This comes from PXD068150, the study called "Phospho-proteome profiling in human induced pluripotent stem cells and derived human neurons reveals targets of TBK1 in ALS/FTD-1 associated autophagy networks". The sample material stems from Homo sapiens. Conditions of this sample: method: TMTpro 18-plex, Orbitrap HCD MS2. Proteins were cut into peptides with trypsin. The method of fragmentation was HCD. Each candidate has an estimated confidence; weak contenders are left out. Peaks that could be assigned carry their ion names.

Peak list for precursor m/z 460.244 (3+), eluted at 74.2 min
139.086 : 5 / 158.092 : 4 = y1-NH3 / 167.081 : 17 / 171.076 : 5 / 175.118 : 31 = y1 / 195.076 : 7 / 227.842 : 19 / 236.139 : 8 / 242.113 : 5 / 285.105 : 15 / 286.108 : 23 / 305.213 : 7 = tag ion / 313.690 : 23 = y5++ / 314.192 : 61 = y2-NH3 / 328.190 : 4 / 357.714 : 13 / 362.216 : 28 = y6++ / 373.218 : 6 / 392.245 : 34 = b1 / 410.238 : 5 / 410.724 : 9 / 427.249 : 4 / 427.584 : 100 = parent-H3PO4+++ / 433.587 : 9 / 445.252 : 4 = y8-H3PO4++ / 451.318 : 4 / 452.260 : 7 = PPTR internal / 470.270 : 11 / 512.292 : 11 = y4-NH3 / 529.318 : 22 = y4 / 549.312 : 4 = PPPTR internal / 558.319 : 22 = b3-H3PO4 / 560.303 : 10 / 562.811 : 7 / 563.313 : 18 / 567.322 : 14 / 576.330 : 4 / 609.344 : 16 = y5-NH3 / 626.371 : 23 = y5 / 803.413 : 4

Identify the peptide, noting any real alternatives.
(+304.21)-SPS(+79.97)PPPTRR
ID confidence: high, 99%

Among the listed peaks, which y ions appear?
y1, y4, y5 and y6.

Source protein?
Serine/arginine repetitive matrix protein 1 (SRRM1, Q8IYB3), residues 549 to 557.

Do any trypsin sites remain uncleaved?
The count is 1, after R8.